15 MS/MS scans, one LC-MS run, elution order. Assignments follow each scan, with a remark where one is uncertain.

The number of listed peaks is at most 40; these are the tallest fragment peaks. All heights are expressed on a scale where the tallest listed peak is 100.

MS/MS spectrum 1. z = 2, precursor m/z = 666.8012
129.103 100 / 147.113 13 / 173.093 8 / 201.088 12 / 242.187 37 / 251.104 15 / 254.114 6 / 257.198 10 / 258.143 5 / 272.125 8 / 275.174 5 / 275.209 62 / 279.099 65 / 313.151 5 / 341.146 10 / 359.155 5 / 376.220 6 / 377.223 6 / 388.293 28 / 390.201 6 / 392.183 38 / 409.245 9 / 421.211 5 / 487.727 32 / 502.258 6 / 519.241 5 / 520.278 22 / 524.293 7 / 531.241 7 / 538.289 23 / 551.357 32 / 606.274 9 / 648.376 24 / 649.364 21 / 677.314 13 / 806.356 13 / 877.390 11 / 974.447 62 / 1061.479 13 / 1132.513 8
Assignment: EAASPAEASEGEGK
Match confidence: near certain
Error: +2.8 ppm
Order not shown by the fragments: E1-A2, G11-G13
What each peak is: {"147.113": "y1", "390.201": "y4", "519.241": "y5", "606.274": "y6", "677.314": "y7", "806.356": "y8", "877.390": "y9", "974.447": "y10", "487.727": "y10++", "1061.479": "y11", "531.241": "y11++", "1132.513": "y12", "201.088": "b2", "272.125": "b3", "359.155": "b4", "129.103": "y1-H2O", "254.114": "b3-H2O", "341.146": "b4-H2O", "173.093": "a2"}

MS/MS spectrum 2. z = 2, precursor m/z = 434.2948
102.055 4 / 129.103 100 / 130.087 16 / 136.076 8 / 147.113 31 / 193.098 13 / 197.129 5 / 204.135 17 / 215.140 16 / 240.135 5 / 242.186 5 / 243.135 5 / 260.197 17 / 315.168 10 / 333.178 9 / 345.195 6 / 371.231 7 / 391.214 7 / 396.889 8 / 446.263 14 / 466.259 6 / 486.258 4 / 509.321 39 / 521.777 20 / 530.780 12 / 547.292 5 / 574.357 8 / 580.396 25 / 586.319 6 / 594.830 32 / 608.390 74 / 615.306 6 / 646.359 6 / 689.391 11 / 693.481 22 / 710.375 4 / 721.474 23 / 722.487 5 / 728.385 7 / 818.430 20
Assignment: RIPAAVIK
Match confidence: very likely
Error: +5.6 ppm
Order not shown by the fragments: R1-A5
What each peak is: {"147.113": "y1", "260.197": "y2", "509.321": "b5", "608.390": "b6", "721.474": "b7", "129.103": "y1-H2O", "130.087": "y1-NH3", "242.186": "y2-H2O", "580.396": "a6", "693.481": "a7", "240.135": "PAA internal"}

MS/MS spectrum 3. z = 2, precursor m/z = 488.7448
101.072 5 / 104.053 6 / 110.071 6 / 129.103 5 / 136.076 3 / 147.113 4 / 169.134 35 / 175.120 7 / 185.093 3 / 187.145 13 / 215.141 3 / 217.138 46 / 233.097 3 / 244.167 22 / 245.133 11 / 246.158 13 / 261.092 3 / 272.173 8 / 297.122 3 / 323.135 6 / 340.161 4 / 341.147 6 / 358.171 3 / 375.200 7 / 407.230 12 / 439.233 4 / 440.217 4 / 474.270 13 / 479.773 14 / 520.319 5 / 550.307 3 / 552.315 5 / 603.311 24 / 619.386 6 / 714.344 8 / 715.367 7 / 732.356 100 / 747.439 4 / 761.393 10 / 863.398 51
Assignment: IMEEVEAR
Match confidence: near certain
Error: +5.6 ppm
Order not shown by the fragments: none
What each peak is: {"175.120": "y1", "246.158": "y2", "375.200": "y3", "474.270": "y4", "603.311": "y5", "732.356": "y6", "863.398": "y7", "245.133": "b2", "358.171": "y3-NH3", "714.344": "y6-H2O", "217.138": "a2", "233.097": "ME-CO internal", "261.092": "ME internal", "104.053": "imm M"}
Further peaks fit a co-eluting peptide: QTQVIYPK (2+), giving y1 147.113, y2 244.167, y3 407.230, y4 520.319, y5 619.386, y6 747.439

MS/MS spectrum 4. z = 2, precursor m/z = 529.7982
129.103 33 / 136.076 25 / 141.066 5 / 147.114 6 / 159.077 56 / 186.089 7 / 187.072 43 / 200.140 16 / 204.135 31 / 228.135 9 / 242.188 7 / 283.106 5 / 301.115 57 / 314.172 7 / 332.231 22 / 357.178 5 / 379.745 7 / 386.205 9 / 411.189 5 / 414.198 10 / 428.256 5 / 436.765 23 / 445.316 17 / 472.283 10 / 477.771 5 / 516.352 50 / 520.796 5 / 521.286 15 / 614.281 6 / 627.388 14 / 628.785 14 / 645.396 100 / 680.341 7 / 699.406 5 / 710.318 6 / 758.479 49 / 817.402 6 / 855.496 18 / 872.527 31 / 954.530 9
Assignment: DANLEALKGK
Match confidence: near certain
Error: +4.8 ppm
Order not shown by the fragments: none
What each peak is: {"147.114": "y1", "204.135": "y2", "332.231": "y3", "445.316": "y4", "516.352": "y5", "645.396": "y6", "758.479": "y7", "379.745": "y7++", "872.527": "y8", "436.765": "y8++", "472.283": "y9++", "187.072": "b2", "301.115": "b3", "414.198": "b4", "614.281": "b6", "129.103": "y1-H2O", "627.388": "y6-H2O", "855.496": "y8-NH3", "428.256": "y8-NH3++", "283.106": "b3-H2O", "159.077": "a2", "386.205": "a4", "520.796": "p-H2O++", "521.286": "p-NH3++", "186.089": "AN internal", "200.140": "NL-CO internal", "228.135": "NL internal", "242.188": "LK internal", "314.172": "LEA internal", "357.178": "NLE internal"}

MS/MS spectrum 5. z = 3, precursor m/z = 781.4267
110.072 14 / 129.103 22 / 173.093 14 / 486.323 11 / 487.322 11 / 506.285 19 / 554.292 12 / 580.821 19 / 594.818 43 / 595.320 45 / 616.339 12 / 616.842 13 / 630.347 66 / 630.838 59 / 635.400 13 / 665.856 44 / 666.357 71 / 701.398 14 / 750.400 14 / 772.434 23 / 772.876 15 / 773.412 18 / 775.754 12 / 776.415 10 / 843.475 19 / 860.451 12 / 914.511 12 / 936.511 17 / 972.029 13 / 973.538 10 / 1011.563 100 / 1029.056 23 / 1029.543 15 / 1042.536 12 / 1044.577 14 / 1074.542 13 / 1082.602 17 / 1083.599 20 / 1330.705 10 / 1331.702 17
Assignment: TALNAAARPAGGHAAPAAAAPSLTGR at M+1
Match confidence: very likely
Order not shown by the fragments: T1-A2, L3-H13, A20-R26
What each peak is: {"701.398": "y7", "772.434": "y8", "843.475": "y9", "914.511": "y10", "1011.563": "y11", "506.285": "y11++", "1082.602": "y12", "173.093": "b2", "594.818": "b13++", "1330.705": "b15", "665.856": "b15++", "595.320": "b7-H2O", "776.415": "b18-H2O++", "110.072": "imm H", "666.357": "b15++ M+1", "1083.599": "y12 M+1", "1331.702": "b15 M+1"}

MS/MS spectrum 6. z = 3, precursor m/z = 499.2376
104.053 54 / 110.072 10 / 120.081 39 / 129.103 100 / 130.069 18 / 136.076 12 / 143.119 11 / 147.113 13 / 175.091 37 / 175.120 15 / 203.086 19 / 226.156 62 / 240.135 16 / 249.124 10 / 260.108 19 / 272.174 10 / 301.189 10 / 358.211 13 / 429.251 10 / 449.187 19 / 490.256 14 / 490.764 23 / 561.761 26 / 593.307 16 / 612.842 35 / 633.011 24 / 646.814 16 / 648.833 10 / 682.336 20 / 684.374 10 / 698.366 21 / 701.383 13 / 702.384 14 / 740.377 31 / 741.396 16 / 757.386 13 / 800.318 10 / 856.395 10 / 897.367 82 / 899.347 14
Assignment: FETYVGHEVGSDR
Match confidence: toss-up
Other possibilities: MGRTGHDFM[+15.9949]DLAK at M+1 (long shot)
What each peak is, taking the likeliest candidate: {"175.120": "y1", "856.395": "y8", "249.124": "a2", "110.072": "imm H", "120.081": "imm F", "136.076": "imm Y"}

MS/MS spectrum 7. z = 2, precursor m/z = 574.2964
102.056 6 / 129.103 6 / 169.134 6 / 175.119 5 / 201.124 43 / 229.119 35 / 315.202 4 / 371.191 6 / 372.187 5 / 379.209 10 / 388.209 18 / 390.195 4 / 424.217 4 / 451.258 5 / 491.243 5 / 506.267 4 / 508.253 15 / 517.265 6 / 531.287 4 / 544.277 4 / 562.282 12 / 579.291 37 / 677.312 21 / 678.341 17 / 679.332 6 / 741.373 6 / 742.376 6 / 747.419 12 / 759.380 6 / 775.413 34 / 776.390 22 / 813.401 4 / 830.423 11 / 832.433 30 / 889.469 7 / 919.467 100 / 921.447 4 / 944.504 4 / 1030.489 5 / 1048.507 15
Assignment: VESGPVAEFGR
Match confidence: near certain
Error: +9.8 ppm
Order not shown by the fragments: P5-V6, F9-G10
What each peak is: {"175.119": "y1", "379.209": "y3", "508.253": "y4", "579.291": "y5", "775.413": "y7", "388.209": "y7++", "832.433": "y8", "919.467": "y9", "1048.507": "y10", "229.119": "b2", "1030.489": "y10-H2O", "201.124": "a2", "544.277": "PVAEF internal", "102.056": "imm E"}

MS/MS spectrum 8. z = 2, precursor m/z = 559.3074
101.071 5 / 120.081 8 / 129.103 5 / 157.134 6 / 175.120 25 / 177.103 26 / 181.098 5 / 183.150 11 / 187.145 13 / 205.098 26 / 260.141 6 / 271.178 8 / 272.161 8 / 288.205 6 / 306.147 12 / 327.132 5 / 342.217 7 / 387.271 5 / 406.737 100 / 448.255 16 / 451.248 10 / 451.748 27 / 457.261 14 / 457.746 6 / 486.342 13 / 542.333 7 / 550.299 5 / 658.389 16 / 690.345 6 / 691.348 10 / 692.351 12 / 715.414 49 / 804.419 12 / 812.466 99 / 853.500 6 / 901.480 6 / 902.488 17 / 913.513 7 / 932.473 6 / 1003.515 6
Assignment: GFTPGGDVVIR
Match confidence: near certain
Error: +6.7 ppm
Order not shown by the fragments: G1-F2, G6-D7
What each peak is: {"175.120": "y1", "288.205": "y2", "387.271": "y3", "486.342": "y4", "658.389": "y6", "715.414": "y7", "812.466": "y8", "406.737": "y8++", "913.513": "y9", "457.261": "y9++", "205.098": "b2", "306.147": "b3", "271.178": "y2-NH3", "448.255": "y9-H2O++", "177.103": "a2", "550.299": "p-H2O++", "327.132": "PGGD internal", "120.081": "imm F"}

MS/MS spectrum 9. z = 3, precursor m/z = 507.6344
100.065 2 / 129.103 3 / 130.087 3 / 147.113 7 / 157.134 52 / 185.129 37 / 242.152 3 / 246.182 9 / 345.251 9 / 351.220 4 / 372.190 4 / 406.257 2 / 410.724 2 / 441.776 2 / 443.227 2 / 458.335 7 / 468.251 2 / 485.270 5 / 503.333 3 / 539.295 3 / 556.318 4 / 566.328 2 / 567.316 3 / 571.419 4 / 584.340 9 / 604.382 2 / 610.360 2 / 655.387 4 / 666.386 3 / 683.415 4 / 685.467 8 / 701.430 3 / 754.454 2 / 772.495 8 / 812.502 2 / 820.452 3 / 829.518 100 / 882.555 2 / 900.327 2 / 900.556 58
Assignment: IIHIDIDPTSIRK
Match confidence: very likely
Error: +6.0 ppm
Order not shown by the fragments: I1-D7, S10-R12
What each peak is: {"147.113": "y1", "503.333": "y4", "604.382": "y5", "701.430": "y6", "351.220": "y6++", "820.452": "b7", "129.103": "y1-H2O", "130.087": "y1-NH3", "683.415": "y6-H2O"}
Further peaks fit a co-eluting peptide: LAGSNLLVVK (2+), giving b2 185.129, b3 242.152, y2 246.182, y3 345.251, b5 443.227, y4 458.335, y5 571.419, y6 685.467, y7 772.495, y8 829.518, y9 900.556

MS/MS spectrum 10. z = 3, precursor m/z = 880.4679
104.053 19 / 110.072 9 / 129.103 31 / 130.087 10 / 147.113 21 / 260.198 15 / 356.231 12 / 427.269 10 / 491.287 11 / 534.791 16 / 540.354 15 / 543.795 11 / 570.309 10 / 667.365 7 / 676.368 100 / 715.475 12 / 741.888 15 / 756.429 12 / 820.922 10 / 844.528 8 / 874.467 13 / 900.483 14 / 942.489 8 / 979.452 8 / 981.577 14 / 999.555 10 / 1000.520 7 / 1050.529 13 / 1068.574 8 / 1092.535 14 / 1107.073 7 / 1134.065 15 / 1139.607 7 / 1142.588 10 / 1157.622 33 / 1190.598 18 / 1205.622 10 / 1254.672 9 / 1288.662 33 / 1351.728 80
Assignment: KAGVALTDGSVSAMPGTDHEGITALIK
Match confidence: near certain
Error: +6.9 ppm
Order not shown by the fragments: K1-V4, T7-D8, G9-S10, G16-D18, H19-E20, G21-A24
What each peak is: {"147.113": "y1", "260.198": "y2", "715.475": "y7", "981.577": "y9", "491.287": "y9++", "1254.672": "y12", "1351.728": "y13", "676.368": "y13++", "741.888": "y14++", "820.922": "y16++", "942.489": "y19++", "1050.529": "y21++", "1107.073": "y22++", "1142.588": "y23++", "356.231": "b4", "427.269": "b5", "540.354": "b6", "756.429": "b8", "900.483": "b10", "999.555": "b11", "543.795": "b12++", "1157.622": "b13", "1288.662": "b14", "1134.065": "b24++", "1190.598": "b25++", "129.103": "y1-H2O", "130.087": "y1-NH3", "667.365": "y13-H2O++", "1068.574": "b12-H2O", "534.791": "b12-H2O++", "1139.607": "b13-H2O", "570.309": "b13-H2O++", "874.467": "p-H2O+++", "104.053": "imm M", "110.072": "imm H"}

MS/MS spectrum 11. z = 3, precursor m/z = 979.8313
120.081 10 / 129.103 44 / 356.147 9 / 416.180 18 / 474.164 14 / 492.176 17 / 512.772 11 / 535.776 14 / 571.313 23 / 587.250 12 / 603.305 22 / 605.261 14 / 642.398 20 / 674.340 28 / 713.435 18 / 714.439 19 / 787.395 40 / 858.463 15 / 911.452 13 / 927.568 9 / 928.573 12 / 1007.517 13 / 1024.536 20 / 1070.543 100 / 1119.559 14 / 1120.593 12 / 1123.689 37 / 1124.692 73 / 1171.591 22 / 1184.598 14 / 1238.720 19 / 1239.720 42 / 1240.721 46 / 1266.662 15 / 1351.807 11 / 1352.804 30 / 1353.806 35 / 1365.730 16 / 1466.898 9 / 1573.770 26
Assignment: LKPTEYAGFLQQENFTPDALAGGGWAR
Match confidence: very likely
Error: +9.0 ppm
Order not shown by the fragments: L1-F9, L10-F15, P17-D18, A19-L20, G22-R27
What each peak is: {"603.305": "y6", "674.340": "y7", "858.463": "y9", "1070.543": "y11", "535.776": "y11++", "1171.591": "y12", "1007.517": "b9", "120.081": "imm F"}
Further peaks fit a co-eluting peptide: SESGMIIDPVTIAPGLTVR (2+), giving b5 492.176, b6 605.261, y6 642.398, y7 713.435, y9 927.568, y11 1123.689, y12 1238.720, y13 1351.807

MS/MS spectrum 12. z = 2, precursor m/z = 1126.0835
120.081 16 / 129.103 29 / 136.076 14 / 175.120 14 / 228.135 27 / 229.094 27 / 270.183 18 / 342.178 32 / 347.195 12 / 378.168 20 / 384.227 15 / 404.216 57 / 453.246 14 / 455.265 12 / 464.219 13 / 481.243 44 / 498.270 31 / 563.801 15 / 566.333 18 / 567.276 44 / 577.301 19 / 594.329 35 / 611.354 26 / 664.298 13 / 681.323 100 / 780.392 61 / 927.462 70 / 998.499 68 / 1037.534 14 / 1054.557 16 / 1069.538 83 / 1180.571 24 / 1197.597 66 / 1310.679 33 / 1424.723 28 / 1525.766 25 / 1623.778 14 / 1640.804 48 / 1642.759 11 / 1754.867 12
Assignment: GVINNIDTNLQAAFVNYGAEK
Match confidence: near certain
Error: +10.8 ppm
Order not shown by the fragments: G1-I3, A19-K21
What each peak is: {"347.195": "y3", "404.216": "y4", "567.276": "y5", "681.323": "y6", "780.392": "y7", "927.462": "y8", "998.499": "y9", "1069.538": "y10", "1197.597": "y11", "1310.679": "y12", "1424.723": "y13", "1525.766": "y14", "1640.804": "y15", "270.183": "b3", "384.227": "b4", "498.270": "b5", "611.354": "b6", "1054.557": "b10", "664.298": "y6-NH3", "1180.571": "y11-NH3", "1623.778": "y15-NH3", "481.243": "b5-NH3", "594.329": "b6-NH3", "1037.534": "b10-NH3", "129.103": "a2", "228.135": "IN internal", "229.094": "NN internal", "342.178": "INN internal", "455.265": "INNI internal", "120.081": "imm F", "136.076": "imm Y"}

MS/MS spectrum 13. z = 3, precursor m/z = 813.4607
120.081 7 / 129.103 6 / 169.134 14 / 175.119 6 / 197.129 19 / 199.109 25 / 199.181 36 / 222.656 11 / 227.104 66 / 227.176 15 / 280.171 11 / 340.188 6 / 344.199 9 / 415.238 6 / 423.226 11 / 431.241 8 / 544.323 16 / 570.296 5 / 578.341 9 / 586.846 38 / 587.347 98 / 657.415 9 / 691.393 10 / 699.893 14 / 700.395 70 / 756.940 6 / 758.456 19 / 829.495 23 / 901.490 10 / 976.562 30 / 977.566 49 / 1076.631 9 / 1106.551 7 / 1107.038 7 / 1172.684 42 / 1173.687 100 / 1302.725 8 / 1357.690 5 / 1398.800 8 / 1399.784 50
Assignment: VFRDNVGIPIEVAIAAVDDRLR
Match confidence: toss-up
What each peak is: {"175.119": "y1", "222.656": "y3++", "280.171": "y4++", "901.490": "b8", "120.081": "imm F"}
Further peaks fit a co-eluting peptide: IIPEPVFATILQAGR (2+), giving b2 227.176, y5 544.323, y7 758.456, y9 976.562, y11 1172.684

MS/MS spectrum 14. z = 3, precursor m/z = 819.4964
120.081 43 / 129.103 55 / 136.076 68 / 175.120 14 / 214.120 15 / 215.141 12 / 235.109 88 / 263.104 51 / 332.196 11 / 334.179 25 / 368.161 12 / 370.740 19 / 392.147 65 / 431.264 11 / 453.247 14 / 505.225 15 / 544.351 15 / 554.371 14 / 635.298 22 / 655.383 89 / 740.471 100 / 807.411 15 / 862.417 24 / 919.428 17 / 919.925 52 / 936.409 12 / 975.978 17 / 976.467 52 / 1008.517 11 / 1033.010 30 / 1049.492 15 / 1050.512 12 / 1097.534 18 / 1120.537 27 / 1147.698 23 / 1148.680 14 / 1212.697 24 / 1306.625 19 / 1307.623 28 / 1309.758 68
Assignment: IGYFLNVVKLPPDFIPVLVGQK
Match confidence: very likely
Error: +17.5 ppm
Order not shown by the fragments: I1-Y3, F4-L10, P12-I15, P16-V17, G20-K22
What each peak is: {"332.196": "y3", "431.264": "y4", "544.351": "y5", "740.471": "y7", "370.740": "y7++", "1212.697": "y11", "1309.758": "y12", "655.383": "y12++", "334.179": "b3", "1147.698": "b10", "129.103": "y1-H2O", "214.120": "NV internal", "235.109": "DF-CO internal", "263.104": "DF internal", "368.161": "GYF internal", "120.081": "imm F", "136.076": "imm Y"}

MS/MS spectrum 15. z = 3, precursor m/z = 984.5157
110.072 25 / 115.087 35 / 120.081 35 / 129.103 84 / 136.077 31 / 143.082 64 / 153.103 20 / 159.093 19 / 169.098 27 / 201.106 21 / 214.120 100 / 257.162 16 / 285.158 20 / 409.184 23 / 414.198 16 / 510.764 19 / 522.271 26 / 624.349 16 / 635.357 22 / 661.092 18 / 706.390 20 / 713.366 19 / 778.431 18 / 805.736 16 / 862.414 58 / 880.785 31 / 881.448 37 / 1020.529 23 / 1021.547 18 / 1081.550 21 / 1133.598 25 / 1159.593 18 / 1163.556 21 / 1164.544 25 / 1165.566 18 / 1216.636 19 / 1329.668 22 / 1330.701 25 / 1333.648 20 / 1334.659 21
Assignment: GVHDLLAAGADLIVTTAGLSVDPDDMTRK
Match confidence: very likely
Error: +6.2 ppm
Order not shown by the fragments: G1-H3, A8-D11, I13-A17, G18-L19, S20-D22, P23-K29
What each peak is: {"862.414": "y7", "1163.556": "y10", "1333.648": "y12", "1329.668": "y26++", "409.184": "b4", "522.271": "b5", "635.357": "b6", "706.390": "b7", "1020.529": "b11", "510.764": "b11++", "1133.598": "b12", "129.103": "a2", "110.072": "imm H", "1334.659": "y12 M+1"}

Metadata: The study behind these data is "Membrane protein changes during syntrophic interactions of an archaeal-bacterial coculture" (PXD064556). Species in the dataset: Nitratidesulfovibrio vulgaris str. Hildenborough and Methanococcus maripaludis S2. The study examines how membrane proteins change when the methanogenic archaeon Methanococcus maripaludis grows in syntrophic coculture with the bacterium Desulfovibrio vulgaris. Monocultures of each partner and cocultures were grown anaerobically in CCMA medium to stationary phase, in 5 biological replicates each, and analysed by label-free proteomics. Experimental condition: material: whole cells; medium: CCMA medium, anaerobic, 37 °C; time: stationary phase. Protease: trypsin. The spectra come from Orbitrap Exploris 480, and fragmentation was by HCD.